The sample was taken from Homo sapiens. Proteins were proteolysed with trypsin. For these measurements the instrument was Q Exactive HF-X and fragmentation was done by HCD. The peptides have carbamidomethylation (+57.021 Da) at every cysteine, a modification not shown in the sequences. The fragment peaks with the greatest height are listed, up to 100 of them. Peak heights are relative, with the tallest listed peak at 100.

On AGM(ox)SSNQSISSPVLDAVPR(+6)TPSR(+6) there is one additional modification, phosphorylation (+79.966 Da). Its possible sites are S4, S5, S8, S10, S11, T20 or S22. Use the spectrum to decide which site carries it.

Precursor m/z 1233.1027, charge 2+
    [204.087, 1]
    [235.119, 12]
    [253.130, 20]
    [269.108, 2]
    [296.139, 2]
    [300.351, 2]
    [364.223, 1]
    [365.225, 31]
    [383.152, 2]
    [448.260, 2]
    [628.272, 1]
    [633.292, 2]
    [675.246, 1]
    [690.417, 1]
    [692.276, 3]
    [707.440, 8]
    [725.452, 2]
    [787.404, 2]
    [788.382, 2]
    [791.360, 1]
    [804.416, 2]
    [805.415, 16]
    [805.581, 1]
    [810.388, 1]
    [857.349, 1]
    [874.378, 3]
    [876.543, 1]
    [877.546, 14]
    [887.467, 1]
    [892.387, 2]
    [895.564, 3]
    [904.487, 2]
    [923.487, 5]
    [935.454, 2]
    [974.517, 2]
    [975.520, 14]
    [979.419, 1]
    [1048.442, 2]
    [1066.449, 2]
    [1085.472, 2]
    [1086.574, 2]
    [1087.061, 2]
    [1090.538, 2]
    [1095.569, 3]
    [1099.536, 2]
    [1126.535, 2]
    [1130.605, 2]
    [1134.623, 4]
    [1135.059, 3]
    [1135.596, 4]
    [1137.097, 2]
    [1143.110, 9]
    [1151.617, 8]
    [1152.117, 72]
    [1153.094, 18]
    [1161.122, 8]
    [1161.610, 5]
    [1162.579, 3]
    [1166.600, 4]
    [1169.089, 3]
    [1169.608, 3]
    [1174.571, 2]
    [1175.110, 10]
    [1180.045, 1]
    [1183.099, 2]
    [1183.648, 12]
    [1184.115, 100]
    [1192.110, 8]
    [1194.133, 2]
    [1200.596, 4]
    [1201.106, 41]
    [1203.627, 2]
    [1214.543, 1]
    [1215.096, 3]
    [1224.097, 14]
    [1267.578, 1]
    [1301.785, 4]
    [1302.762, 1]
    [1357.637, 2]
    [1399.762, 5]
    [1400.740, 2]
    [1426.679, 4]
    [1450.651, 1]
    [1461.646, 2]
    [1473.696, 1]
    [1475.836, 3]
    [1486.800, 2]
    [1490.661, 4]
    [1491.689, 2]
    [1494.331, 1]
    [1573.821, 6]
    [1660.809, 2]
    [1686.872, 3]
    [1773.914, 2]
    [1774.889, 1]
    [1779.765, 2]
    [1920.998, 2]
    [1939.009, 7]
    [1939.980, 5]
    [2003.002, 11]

The signal assigned to y3 at 365.225 and b21++ at 1099.536 is compatible with T20 and not with S22. y6 at 805.415, y8 at 975.520 and y12 at 1399.762 can be matched with the modification on T20, but not with it on S11. Modification at T20 explains y6 at 805.415, y8 at 975.520 and y12 at 1399.762; modification at S10 does not. Modified at T20: AGM(ox)SSNQSISSPVLDAVPR(+6)T(ph)PSR(+6).

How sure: 0.99
Matched peaks: 365.225 y3, 805.415 y6, 904.487 y7, 975.520 y8, 1090.538 y9, 1203.627 y10, 1399.762 y12, 1486.800 y13, 1573.821 y14, 787.404 y14++, 1686.872 y15, 1773.914 y16, 887.467 y16++, 1095.569 y20++, 1169.089 y21++, 692.276 b7, 892.387 b9, 979.419 b10, 1066.449 b11, 1490.661 b15, 1660.809 b17, 1099.536 b21++, 448.260 y4-H3PO4, 707.440 y6-H3PO4, 788.382 y6-NH3, 877.546 y8-H3PO4, 1301.785 y12-H3PO4, 1475.836 y14-H3PO4, 628.272 b7-CH4SO, 675.246 b7-NH3, 874.378 b9-H2O, 1048.442 b11-H2O, 1357.637 b14-H2O, 1426.679 b15-CH4SO, 2003.002 b20-H3PO4, 1184.115 parent-H3PO4++, 1201.106 parent-CH4SO++, 1224.097 parent-H2O++